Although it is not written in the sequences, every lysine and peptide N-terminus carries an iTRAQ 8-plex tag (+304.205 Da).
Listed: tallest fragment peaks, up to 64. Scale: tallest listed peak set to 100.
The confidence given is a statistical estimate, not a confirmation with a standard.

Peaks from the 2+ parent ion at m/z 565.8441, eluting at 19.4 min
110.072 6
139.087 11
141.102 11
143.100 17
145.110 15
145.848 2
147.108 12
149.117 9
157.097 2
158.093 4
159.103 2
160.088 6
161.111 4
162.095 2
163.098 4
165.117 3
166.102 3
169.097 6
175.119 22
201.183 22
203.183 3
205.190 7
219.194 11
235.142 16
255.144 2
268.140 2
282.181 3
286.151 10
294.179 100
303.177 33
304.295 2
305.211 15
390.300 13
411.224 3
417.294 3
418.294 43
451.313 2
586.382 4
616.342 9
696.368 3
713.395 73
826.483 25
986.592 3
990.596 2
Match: LPAIEQR
Assignment confidence: 0.95
Modified residues: only the fixed ones; Elemental formula: C43[13C]7H87N14[15N]O14; Calculated mass: 1129.6762 Da; Share of listed intensity explained: 42%; Cleavages seen: 5 of 6; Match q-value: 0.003; Neutral mass: 1129.674 Da
Peak labels: 175.119 [y1]; 303.177 [y2]; 616.342 [y5]; 713.395 [y6]; 418.294 [b1]; 586.382 [b3]; 158.093 [y1-NH3]; 286.151 [y2-NH3]; 696.368 [y6-NH3]; 390.300 [a1]; 282.181 [internal-PAI]; 411.224 [internal-PAIE]; 305.211 [intact tag]

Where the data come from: Sample source (organism): Acanthochromis polyacanthus. The sample: material: whole brain; time: juvenile, 5 weeks old; extract: protein, tryptic peptides, SCX fractionated; mixed channels: control and elevated CO2 (short-term, long-term, inter-generational) for sensitive and tolerant parental phenotypes. Digestion enzyme: trypsin. Instrument: Q Exactive HF.